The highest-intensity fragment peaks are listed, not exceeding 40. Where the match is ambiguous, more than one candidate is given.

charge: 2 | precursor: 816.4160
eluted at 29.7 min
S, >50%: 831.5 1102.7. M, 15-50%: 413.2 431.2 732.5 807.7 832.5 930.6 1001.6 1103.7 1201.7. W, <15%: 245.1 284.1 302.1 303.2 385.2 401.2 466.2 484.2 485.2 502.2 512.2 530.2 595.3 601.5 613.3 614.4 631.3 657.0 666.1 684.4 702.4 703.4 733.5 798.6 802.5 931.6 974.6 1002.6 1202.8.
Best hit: EGDEVTAVVTNVDRK (0.99)
Formula: C67H114N20O27
Monoisotopic mass: 1630.8162 Da
Bonds covered: 8 of 14
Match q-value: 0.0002
Observed mass: 1630.817 Da
Peaks accounted for:
284.1: b3-H2O
302.1: b3
303.2: y2
401.2: y3-NH3
413.2: b4-H2O
431.2: b4
502.2: a5
512.2: b5-H2O
530.2: b5
601.5: y11 2+
613.3: b6-H2O
631.3: b6 or y5
657.0: y12-H2O 2+
666.1: y12 2+
684.4: b7-H2O
702.4: b7
732.5: y6
733.5: y6 13C
807.7: p-H2O 2+
831.5: y7
832.5: y7 13C
930.6: y8
931.6: y8 13C
1001.6: y9
1002.6: y9 13C
1102.7: y10
1103.7: y10 13C
1201.7: y11
1202.8: y11 13C

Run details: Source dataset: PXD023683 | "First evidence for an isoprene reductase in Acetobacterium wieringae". Recorded for this sample: organism: enrichment culture (Acetobacterium wieringae and Comamonas sp.); material: cells; medium: H2/bicarbonate minimal medium; treatment: no isoprene; time: 10 days. Protein cleavage by trypsin. The mass spectrometer used was Orbitrap Fusion Lumos, with HCD as the fragmentation method. Expect fragment mass errors of up to 0.5 m/z.